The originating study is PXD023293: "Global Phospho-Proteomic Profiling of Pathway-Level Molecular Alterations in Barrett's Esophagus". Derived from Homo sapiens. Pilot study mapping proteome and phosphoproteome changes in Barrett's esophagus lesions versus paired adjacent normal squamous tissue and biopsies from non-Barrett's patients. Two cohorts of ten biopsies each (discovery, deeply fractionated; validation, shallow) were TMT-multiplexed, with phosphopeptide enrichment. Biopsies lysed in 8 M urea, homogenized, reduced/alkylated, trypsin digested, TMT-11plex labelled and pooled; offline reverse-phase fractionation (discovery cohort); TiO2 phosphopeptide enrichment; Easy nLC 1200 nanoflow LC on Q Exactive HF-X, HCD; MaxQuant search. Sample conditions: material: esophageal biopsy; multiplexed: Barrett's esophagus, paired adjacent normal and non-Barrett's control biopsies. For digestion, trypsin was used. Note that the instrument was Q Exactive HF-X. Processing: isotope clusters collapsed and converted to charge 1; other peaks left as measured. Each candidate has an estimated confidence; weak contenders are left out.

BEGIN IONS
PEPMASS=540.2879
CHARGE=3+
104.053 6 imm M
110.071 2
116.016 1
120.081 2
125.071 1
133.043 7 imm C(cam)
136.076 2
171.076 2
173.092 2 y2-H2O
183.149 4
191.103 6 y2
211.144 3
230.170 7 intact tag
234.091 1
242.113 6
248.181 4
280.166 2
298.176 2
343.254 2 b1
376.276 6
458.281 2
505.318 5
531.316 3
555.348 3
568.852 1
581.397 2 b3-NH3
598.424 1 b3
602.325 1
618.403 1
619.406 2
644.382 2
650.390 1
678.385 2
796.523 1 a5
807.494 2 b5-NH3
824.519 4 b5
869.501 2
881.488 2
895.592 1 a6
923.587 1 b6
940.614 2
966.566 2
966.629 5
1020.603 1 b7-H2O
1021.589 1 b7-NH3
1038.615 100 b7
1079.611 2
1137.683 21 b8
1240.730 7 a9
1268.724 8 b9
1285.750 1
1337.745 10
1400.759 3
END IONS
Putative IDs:
* (tmt)-LVRPEVDVMC(cam)TA - very high
Modifications: a TMT 6/10/11-plex tag on the N-terminus and carbamidomethylation on C10
Calculated monoisotopic mass: 1617.8421 Da
Precursor mass error: -0.2 ppm
Backbone bonds with an ion: 8 of 11
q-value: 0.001
Source protein: Albumin (ALB, P02768)
Location: 139-150
Measured neutral mass: 1617.842 Da
Termini: one end was not made by the enzyme
Residues the ladder does not order: V2-R3, P4-E5, T11-A12